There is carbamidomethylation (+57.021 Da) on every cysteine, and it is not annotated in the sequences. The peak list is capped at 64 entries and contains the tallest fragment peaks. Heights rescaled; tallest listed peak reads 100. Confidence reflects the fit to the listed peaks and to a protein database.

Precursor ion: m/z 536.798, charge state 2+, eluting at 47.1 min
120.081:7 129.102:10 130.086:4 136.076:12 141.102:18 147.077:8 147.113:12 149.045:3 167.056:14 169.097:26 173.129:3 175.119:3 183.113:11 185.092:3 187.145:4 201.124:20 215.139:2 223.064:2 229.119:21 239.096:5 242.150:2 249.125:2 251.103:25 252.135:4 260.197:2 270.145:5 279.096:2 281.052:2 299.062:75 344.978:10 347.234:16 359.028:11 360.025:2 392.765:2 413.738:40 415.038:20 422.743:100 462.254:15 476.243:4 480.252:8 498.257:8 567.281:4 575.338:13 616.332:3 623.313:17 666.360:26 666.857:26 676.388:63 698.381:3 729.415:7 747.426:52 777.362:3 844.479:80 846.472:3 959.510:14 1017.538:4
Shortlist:
1. IDPATIDSLK (confidence 99%)
PTMs: none
Formula: C47H81N11O17
Explained intensity: 61%
Bond coverage: 8 of 9
Annotation: y1 (147.113), y2 (260.197), y4 (462.254), y5 (575.338), y6 (676.388), y7 (747.426), y8 (844.479), y8(2+) (422.743), y9 (959.510), y9(2+) (480.252), b2 (229.119), b5 (498.257), y1-H2O (129.102), y1-NH3 (130.086), y7-H2O (729.415), y8-H2O(2+) (413.738), a2 (201.124), internal PA-CO (141.102), internal PA (169.097), internal TI-CO (187.145), internal TI (215.139), internal PAT-H2O (252.135), internal PAT (270.145)

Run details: Digestion protease: trypsin. For these measurements the instrument was Q Exactive and fragmentation was done by HCD.